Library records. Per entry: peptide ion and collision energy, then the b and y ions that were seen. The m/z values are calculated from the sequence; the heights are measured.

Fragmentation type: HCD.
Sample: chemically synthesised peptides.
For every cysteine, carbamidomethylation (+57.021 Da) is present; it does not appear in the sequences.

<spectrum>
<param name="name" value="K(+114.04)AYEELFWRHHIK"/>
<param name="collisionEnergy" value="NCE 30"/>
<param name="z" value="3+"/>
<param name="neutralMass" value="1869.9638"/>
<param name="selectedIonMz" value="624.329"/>
<moz>147.113 260.197 314.182 397.256 438.751 477.246 512.285 534.315 568.827 633.349 697.870 737.865 779.402 806.394 814.920 848.415 862.936 1023.564</moz>
<relInt>18 14 13 8 2 5 3 5 10 10 18 9 100 27 61 5 5 5</relInt>
<ion>"y1" "y2" "b2" "y3" "y6^2+" "b3" "y7^2+" "y4" "y8^2+" "y9^2+" "y10^2+" "b10^2+" "y11^2+" "b11^2+" "y12^2+" "b6" "b12^2+" "y7"</ion>
</spectrum>

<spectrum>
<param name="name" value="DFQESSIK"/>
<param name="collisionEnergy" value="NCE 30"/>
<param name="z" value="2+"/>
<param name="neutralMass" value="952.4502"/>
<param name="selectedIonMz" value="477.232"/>
<moz>147.113 260.197 263.103 346.185 347.229 391.161 419.719 434.261 563.304 691.362</moz>
<relInt>26 8 21 4 9 7 6 29 67 100</relInt>
<ion>"y1" "y2" "b2" "y6^2+" "y3" "b3" "y7^2+" "y4" "y5" "y6"</ion>
</spectrum>

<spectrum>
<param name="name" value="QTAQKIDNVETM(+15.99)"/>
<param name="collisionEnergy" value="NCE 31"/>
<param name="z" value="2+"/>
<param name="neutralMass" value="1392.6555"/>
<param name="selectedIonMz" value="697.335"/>
<moz>166.053 230.114 267.101 301.151 396.144 429.209 495.212 547.263 557.304 564.288 785.415 837.366 899.458 965.461 998.527 1093.519 1127.569 1164.557 1228.617 1265.604</moz>
<relInt>66 11 100 4 9 4 3 2 2 2 4 1 4 6 7 7 9 8 1 1</relInt>
<ion>"y1" "b2" "y2" "b3" "y3" "b4" "y4" "y9^2+" "b5" "b10^2+" "b7" "y7" "b8" "y8" "b9" "y9" "b10" "y10" "b11" "y11"</ion>
</spectrum>

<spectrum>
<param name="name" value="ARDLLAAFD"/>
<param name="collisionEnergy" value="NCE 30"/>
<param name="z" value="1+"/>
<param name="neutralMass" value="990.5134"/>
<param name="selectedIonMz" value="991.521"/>
<moz>228.146 281.113 343.172 456.257 569.341 711.415 858.483</moz>
<relInt>37 18 57 17 21 26 100</relInt>
<ion>"b2" "y2" "b3" "b4" "b5" "b7" "b8"</ion>
</spectrum>

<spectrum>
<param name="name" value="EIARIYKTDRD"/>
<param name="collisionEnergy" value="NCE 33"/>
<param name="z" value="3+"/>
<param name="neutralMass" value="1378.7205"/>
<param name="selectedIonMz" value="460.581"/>
<moz>134.045 243.134 290.146 405.173 470.272 506.221 533.786 569.304 583.356 625.846 634.315 746.420 797.379</moz>
<relInt>46 4 24 19 10 80 9 100 5 20 34 5 9</relInt>
<ion>"y1" "b2" "y2" "y3" "b4" "y4" "y8^2+" "y9^2+" "b5" "y10^2+" "y5" "b6" "y6"</ion>
</spectrum>

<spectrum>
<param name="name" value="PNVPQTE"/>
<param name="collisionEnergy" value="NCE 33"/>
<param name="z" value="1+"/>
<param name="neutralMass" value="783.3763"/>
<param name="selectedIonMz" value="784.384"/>
<moz>148.060 212.103 249.108 311.171 377.167 408.224 474.219 536.283 573.288 637.330</moz>
<relInt>2 50 5 21 7 3 100 4 10 3</relInt>
<ion>"y1" "b2" "y2" "b3" "y3" "b4" "y4" "b5" "y5" "b6"</ion>
</spectrum>

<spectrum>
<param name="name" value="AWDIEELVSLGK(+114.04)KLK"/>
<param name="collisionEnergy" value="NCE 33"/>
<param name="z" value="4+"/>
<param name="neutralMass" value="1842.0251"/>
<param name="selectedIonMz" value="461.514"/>
<moz>147.113 258.124 260.197 315.719 329.550 344.229 373.151 388.292 400.771 444.287 486.235 493.821 550.364 614.885 615.277 630.430 679.406 687.451 744.320 800.535 887.567 986.636</moz>
<relInt>11 33 8 3 3 9 96 9 22 100 18 89 33 22 12 8 11 61 14 22 54 12</relInt>
<ion>"y1" "b2" "y2" "y4^2+" "y8^3+" "y5^2+" "b3" "y3" "y6^2+" "y7^2+" "b4" "y8^2+" "y9^2+" "y10^2+" "b5" "y4" "y11^2+" "y5" "b6" "y6" "y7" "y8"</ion>
</spectrum>

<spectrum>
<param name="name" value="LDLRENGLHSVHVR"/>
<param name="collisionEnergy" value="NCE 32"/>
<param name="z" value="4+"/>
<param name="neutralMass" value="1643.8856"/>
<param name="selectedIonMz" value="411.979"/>
<moz>175.119 206.127 229.118 274.187 299.177 367.706 411.246 424.248 435.237 472.932 510.315 511.274 568.296 597.347 734.406 798.410</moz>
<relInt>38 8 10 12 4 27 35 4 10 62 31 85 29 100 23 46</relInt>
<ion>"y1" "y3^2+" "b2" "y2" "y5^2+" "y6^2+" "y3" "y7^2+" "y11^3+" "y12^3+" "y4" "y13^3+" "b10^2+" "y5" "y6" "b7"</ion>
</spectrum>

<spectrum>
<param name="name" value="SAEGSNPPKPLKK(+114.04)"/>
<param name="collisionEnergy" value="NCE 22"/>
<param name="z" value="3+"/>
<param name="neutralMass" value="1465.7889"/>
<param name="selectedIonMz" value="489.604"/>
<moz>131.081 159.076 261.156 288.119 461.298 561.835 590.346 599.388 654.867 690.386 921.588</moz>
<relInt>20 22 1 4 4 3 43 1 100 5 1</relInt>
<ion>"y1^2+" "b2" "y1" "b3" "y7^2+" "y9^2+" "y10^2+" "y4" "y11^2+" "y12^2+" "y7"</ion>
</spectrum>

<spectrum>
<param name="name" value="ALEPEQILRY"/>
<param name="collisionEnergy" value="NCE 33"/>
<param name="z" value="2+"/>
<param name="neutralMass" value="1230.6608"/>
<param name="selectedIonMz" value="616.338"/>
<moz>182.081 185.128 314.171 338.182 451.266 459.756 564.350 692.409 821.452 918.504 1047.547</moz>
<relInt>11 38 8 11 14 37 11 17 14 100 19</relInt>
<ion>"y1" "b2" "b3" "y2" "y3" "y7^2+" "y4" "y5" "y6" "y7" "y8"</ion>
</spectrum>

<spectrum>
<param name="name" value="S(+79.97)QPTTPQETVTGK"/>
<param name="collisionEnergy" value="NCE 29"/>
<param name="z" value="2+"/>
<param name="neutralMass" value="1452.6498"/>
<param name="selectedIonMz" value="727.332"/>
<moz>147.113 204.134 296.064 305.182 404.250 430.230 480.753 505.298 579.804 634.341 859.452 960.500 1061.547 1158.600</moz>
<relInt>1 5 6 8 3 3 3 4 100 2 55 16 18 47</relInt>
<ion>"y1" "y2" "b2" "y3" "y4" "y8^2+" "y9^2+" "y5" "y11^2+" "y6" "y8" "y9" "y10" "y11"</ion>
</spectrum>

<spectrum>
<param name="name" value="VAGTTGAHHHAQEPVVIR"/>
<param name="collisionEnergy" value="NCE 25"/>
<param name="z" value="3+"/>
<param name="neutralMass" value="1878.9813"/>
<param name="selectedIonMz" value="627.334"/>
<moz>171.113 175.119 228.134 329.182 485.236 520.755 524.799 583.393 584.784 593.328 649.305 661.857 712.435 725.887 747.366 776.411 826.934 832.406 855.445 890.964 911.531 1048.590</moz>
<relInt>19 4 7 4 9 7 6 17 5 7 12 9 6 32 4 41 10 4 100 28 4 5</relInt>
<ion>"b2" "y1" "b3" "b4" "b10^2+" "b11^2+" "y9^2+" "y5" "b12^2+" "y10^2+" "b13^2+" "y11^2+" "y6" "y13^2+" "b15^2+" "y14^2+" "y15^2+" "b9" "y16^2+" "y17^2+" "y8" "y9"</ion>
</spectrum>

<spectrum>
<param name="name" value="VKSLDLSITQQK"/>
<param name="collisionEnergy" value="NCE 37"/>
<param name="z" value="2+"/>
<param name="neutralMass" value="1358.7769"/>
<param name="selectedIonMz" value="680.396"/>
<moz>147.113 228.171 275.171 315.203 403.230 428.287 504.278 543.314 617.362 630.862 656.398 704.394 743.430 817.478 856.514 932.505 957.562 1045.589 1085.620 1132.621</moz>
<relInt>22 58 34 25 20 5 100 10 25 15 4 43 5 36 2 35 2 17 1 60</relInt>
<ion>"y1" "b2" "y2" "b3" "y3" "b4" "y4" "b5" "y5" "y11^2+" "b6" "y6" "b7" "y7" "b8" "y8" "b9" "y9" "b10" "y10"</ion>
</spectrum>